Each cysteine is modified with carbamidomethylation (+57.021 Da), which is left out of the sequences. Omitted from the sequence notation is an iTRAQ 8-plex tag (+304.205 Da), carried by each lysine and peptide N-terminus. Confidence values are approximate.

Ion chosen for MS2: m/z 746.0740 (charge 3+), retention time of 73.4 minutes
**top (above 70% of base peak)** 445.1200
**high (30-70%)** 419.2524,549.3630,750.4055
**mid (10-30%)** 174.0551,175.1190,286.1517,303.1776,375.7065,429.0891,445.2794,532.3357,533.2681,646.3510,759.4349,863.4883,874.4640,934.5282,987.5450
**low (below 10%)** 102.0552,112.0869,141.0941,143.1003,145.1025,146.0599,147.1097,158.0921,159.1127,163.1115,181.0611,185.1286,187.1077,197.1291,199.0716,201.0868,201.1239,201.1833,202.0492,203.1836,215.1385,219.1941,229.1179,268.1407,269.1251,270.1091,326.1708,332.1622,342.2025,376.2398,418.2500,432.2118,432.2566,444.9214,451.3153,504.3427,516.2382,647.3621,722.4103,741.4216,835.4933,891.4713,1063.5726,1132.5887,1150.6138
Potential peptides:
1. NIW(diox)LAESVLDILTEQR: 90%
PTMs: dioxidation on W3
Elemental formula: C92[13C]7H162N25[15N]O32
Precursor error: -2.3 ppm
Cleavages seen: 14 of 15
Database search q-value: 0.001
Observed mass: 2235.200 Da
Fragment matches: 175.1190 [y1+], 303.1776 [y2+], 533.2681 [y4+], 646.3510 [y5+], 759.4349 [y6+], 874.4640 [y7+], 987.5450 [y8+], 419.2524 [b1+], 532.3357 [b2+], 750.4055 [b3+], 863.4883 [b4+], 934.5282 [b5+], 1063.5726 [b6+], 1150.6138 [b7+], 158.0921 [y1-NH3+], 286.1517 [y2-NH3+], 516.2382 [y4-NH3+], 741.4216 [y6-H2O+], 1132.5887 [b7-H2O+], 504.3427 [a2+], 722.4103 [a3+], 835.4933 [a4+], 159.1127 [internal SV-CO], 185.1286 [internal LA], 187.1077 [internal SV], 197.1291 [internal LT-H2O], 201.0868 [internal AE], 201.1239 [internal LD-CO], 215.1385 [internal LT], 229.1179 [internal LD], 332.1622 [internal IW(diox)], 342.2025 [internal LDI], 102.0552 [immonium E], 112.0869 [immonium R-NH3], 647.3621 [y5+ 13C]

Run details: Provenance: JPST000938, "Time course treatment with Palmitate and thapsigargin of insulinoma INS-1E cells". Sample source (organism): Rattus rattus. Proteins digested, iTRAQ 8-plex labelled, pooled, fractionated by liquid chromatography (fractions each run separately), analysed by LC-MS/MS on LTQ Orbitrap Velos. Conditions of this sample: material: INS-1E insulinoma cells; strain: INS-1E. Proteins were cut into peptides with trypsin. The instrument was LTQ Orbitrap Velos, and the fragmentation method was HCD.